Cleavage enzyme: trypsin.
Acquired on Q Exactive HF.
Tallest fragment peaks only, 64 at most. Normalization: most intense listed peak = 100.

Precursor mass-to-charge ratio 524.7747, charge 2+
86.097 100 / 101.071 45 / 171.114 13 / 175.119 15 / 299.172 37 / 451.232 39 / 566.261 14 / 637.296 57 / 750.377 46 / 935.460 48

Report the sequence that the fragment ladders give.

From precursor m/z 524.7747 and charge 2+, the neutral mass comes to 1047.535 Da.

Beginning at water plus a proton (19.018), read the y ions from the C-terminus:
y1 175.119: +156.101 = R
y3 451.232: +276.113 = a gap, perhaps E + F
y4 566.261: +115.029 = D
y5 637.296: +71.035 = A
y6 750.377: +113.081 = L/I
y8 935.460: +185.083 = a gap, perhaps A + N, or G + Q
From the last y ion to the intact peptide (MH+): 113.08 = L/I

Stepping through the b ions from the N-terminus, beginning from a proton (1.007):
b2 171.114: +170.107 = a gap, perhaps A + V, or G + L/I
b3 299.172: +128.058 = Q

Between the cleavages of b 171.114 and y 935.460, by the precursor mass: 57.02 = G

Reading, N- to C-terminus: LGQLAD{276.113}R (unresolved stretches are given as masses). Any L could be I.

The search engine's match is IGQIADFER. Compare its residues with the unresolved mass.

FE weighs 276.111, for the gap of 276.113.
Whole peptide: calculated 1047.535 Da, measured 1047.535.

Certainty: confident, 99%
Peak annotations: Imm-L/I = 86.097, y_5 = 637.296, y_8 = 935.460, y_6 = 750.377, Imm-Q = 101.071, y_3 = 451.232, b_3 = 299.172, y_1 = 175.119, y_4 = 566.261, b_2 = 171.114